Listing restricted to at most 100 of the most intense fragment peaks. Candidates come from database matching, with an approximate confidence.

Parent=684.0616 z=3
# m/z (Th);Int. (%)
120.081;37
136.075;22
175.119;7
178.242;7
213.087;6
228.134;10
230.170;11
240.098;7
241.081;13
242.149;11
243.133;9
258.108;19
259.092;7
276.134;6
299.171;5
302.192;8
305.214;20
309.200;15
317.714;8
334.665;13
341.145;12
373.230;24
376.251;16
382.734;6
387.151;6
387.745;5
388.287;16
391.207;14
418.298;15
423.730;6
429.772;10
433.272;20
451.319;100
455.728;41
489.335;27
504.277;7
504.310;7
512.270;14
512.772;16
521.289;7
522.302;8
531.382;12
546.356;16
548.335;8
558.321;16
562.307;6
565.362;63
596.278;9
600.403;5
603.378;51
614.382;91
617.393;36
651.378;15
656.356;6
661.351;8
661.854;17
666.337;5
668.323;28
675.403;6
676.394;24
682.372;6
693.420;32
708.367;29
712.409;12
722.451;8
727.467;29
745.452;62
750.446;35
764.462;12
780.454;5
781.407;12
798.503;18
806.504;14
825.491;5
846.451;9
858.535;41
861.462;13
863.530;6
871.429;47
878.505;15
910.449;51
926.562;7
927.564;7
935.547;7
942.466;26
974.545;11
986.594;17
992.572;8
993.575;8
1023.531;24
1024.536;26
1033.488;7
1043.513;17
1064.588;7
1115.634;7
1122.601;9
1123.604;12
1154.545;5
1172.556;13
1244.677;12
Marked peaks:
  451.32 y1 +K(+304.21)
  565.36 y2 +N
  693.42 y3 +Q
  806.50 y4 +L
  935.55 y5 +E
  1064.59 y6 +E
  376.25 b1 +(+304.21)-A
  489.34 b2 +L
  617.39 b3 +Q
  745.45 b4 +Q
  858.54 b5 +L
  986.59 b6 +Q
  1115.63 b7 +E
  1244.68 b8 +E
  548.34 y2-NH3
  676.39 y3-NH3
  387.15 internal QEE
  305.21 intact tag
Matches:
1) (+304.21)-ALQQLQEELQNK(+304.21) (0.99)
Modifications: a TMTpro tag on the N-terminus and a TMTpro tag on K12
Precursor mass error: -4.2 ppm
Share of listed intensity explained: 29%
Bonds covered: 11 of 11
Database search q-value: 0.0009
Source protein: Myomegalin (PDE4DIP, Q5VU43)
Position in protein: 403-414
Taxon: Homo sapiens
Order not shown by the fragments: none
Likely co-fragmented peptide: (+304.21)-SEM(+15.99)LEIVQAIYK(+304.21) [z=3] - b2 521.29, y2 614.38, b3 668.32, y3 727.47, b4 781.41, y4 798.50, b5 910.45, y5 926.56, b6 1023.53, b7 1122.60

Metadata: Taxonomy: Homo sapiens. The study asks how threonine and the tRNA t6A-modifying enzyme YRDC support elevated translation in glioblastoma stem cells. Proteomes of patient-derived glioblastoma stem cells grown in control or threonine-altered medium were compared using multiplexed TMTpro labelling. Cell pellets lysed in NP-40 buffer with protease and phosphatase inhibitors; 50 µg protein trypsin-digested, TMTpro labelled, fractionated, and analysed on an Orbitrap Fusion Lumos with MS2 acquisition. Sample conditions: strain: GSC456; material: glioblastoma stem cells; health: glioblastoma; fraction: 04. Proteins were cut into peptides with trypsin. Which instrument and fragmentation? Orbitrap Fusion Lumos and HCD.